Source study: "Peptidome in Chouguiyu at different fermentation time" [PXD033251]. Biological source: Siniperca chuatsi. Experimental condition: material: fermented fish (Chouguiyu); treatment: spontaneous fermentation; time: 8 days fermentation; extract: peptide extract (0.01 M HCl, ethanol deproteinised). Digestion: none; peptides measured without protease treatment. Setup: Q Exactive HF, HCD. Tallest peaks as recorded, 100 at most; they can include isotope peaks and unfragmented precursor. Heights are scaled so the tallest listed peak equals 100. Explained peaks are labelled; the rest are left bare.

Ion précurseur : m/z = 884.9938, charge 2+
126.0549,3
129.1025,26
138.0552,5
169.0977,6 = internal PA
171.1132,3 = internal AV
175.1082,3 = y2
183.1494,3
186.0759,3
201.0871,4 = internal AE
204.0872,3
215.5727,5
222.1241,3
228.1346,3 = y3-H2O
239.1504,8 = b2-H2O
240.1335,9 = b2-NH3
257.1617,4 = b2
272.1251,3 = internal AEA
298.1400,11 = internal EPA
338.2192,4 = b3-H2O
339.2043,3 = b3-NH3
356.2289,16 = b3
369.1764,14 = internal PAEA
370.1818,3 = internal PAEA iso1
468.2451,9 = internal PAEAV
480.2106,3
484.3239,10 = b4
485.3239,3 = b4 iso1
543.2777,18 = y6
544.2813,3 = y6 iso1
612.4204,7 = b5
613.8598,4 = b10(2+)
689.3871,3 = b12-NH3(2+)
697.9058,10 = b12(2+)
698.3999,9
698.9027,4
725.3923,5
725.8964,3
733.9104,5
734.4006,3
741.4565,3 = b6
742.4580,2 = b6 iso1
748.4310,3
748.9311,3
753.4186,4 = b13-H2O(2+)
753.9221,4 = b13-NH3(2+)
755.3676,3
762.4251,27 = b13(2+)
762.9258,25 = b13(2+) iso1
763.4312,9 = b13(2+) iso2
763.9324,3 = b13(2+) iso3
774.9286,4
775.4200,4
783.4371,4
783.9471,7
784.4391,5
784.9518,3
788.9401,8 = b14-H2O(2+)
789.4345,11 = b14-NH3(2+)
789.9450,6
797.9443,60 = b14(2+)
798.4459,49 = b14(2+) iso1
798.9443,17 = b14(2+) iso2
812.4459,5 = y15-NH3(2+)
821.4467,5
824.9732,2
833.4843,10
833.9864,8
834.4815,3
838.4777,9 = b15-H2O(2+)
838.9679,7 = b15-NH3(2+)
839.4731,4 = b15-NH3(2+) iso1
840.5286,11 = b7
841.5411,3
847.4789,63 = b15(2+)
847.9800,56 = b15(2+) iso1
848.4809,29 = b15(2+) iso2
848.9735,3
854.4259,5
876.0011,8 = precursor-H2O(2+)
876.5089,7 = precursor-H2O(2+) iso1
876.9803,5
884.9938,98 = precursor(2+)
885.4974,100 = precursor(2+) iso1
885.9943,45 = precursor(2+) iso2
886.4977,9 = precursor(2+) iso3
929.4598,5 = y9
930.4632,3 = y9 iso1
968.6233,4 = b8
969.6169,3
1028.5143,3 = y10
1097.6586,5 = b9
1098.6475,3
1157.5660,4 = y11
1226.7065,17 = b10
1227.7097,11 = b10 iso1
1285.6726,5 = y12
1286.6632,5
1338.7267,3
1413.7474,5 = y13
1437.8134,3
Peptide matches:
1) KQVKKEVKEEPAEAVG (confident)
Precursor neutral mass: 1767.973 Da; Order taken from the database: K1-Q2, P11-A12